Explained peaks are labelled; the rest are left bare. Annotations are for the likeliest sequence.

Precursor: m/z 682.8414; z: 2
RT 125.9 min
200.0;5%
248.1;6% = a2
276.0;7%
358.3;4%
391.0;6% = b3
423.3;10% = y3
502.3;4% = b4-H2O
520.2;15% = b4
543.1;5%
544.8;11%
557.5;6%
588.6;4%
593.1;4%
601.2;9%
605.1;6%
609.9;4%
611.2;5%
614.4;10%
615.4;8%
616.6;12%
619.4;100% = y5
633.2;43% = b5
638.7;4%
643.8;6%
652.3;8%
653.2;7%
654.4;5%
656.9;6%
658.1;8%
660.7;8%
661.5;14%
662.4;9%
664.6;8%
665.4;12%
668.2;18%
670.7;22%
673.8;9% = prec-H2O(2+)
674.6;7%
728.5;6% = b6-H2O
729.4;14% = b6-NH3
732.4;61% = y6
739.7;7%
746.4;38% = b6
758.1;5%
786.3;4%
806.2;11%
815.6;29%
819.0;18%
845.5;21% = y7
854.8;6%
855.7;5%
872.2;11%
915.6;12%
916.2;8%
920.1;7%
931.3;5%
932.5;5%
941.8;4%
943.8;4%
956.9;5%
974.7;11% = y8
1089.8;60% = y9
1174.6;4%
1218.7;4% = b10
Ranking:
* [Carbamidomethyl]-SMDELLPVFEK [medium]
* SM[Carbamidomethyl]DELLPVFEK [very low]
Measured neutral mass: 1363.668 Da

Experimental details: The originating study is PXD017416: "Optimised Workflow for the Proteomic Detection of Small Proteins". The sample originates from Bacillus subtilis subsp. subtilis str. 168. Recorded for this sample: strain: 168 trp+; material: cells; extract: Lys-C digest; method: LTQ Orbitrap Elite, CID. Precursors were fragmented using CID. Expect fragment mass errors of up to 0.5 m/z.